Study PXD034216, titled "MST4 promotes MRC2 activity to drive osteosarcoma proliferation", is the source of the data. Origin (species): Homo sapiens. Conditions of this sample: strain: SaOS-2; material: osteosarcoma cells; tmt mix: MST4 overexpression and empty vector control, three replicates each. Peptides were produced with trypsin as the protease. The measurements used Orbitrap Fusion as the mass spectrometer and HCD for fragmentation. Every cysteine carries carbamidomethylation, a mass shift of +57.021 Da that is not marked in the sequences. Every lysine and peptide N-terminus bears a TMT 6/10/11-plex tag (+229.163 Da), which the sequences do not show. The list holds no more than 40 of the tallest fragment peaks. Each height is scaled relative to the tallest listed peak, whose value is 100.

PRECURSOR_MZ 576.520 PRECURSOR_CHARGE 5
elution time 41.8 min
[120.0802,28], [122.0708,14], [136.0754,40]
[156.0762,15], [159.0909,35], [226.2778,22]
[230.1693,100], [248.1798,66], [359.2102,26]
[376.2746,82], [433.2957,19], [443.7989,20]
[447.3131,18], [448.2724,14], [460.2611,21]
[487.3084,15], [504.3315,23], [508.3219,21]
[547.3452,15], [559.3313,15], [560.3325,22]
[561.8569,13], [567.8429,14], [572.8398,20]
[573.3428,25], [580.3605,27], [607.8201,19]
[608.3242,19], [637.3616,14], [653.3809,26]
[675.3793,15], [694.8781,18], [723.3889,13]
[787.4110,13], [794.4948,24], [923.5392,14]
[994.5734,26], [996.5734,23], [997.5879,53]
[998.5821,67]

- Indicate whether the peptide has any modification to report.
  No, none.

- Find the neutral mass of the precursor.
  The neutral mass is 2877.564 Da, from (m/z − 1.00728) × 5.

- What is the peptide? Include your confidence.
  LWKEEEDGQWKEEQK
Match probability: 99%
Could also be: none

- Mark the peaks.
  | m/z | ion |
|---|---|
| 376.27 | y1+ |
| 504.33 | y2+ |
| 560.33 | y5++ |
| 653.38 | y6++ |
| 443.80 | b3++ |
| 508.32 | b4++ |
| 572.84 | b5++ |
| 637.36 | b6++ |
| 694.88 | b7++ |
| 723.39 | b8++ |
| 787.41 | b9++ |
| 487.31 | y2-NH3+ |
| 159.09 | Imm-W |
| 230.17 | cleaved tag |
| 573.34 | b5++ isotope |

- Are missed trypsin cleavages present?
  2, after K3 and K11.